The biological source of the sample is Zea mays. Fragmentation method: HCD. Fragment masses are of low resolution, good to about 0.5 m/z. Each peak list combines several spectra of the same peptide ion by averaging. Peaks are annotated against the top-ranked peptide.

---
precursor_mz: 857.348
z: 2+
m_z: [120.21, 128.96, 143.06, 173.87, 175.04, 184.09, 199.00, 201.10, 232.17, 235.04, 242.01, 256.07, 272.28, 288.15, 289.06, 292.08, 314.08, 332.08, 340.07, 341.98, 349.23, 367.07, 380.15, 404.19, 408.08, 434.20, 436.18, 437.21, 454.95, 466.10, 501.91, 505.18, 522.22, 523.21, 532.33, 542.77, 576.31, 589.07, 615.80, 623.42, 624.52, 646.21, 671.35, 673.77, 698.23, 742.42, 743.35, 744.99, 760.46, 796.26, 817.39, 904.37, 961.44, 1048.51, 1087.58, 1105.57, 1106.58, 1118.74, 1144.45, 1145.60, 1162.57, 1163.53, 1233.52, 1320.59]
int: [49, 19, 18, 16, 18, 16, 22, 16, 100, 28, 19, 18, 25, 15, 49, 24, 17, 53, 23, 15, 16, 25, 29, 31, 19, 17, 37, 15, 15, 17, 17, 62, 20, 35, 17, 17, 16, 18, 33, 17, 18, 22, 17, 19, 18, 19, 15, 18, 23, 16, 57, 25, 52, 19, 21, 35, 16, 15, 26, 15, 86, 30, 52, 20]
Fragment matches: 175.04 [y1 +R] | 232.17 [y2 +G] | 404.19 [y4 +GD] | 532.33 [y6 +GA] | 646.21 [y8 +GG] | 760.46 [y10 +GG] | 817.39 [y11 +G] | 904.37 [y12 +S] | 961.44 [y13 +G] | 1048.51 [y14 +S] | 1105.57 [y15 +G] | 1162.57 [y16 +G] | 1233.52 [y17 +A] | 1320.59 [y18 +S] | 1144.45 [y16-H2O] | 120.21 [imm(F)] | 1106.58 [y15 13C] | 1145.60 [y16-H2O 13C] | 1163.53 [y16 13C]
Putative IDs:
  MDFSAGGSGSGGGGGGAGDGR, 0.99
Mods: none
Elemental formula: C65H100N24O29S
Matched intensity: 41%
Cleavages seen: 14 of 20
Order taken from the database: M1-F3, G16-A17, G18-D19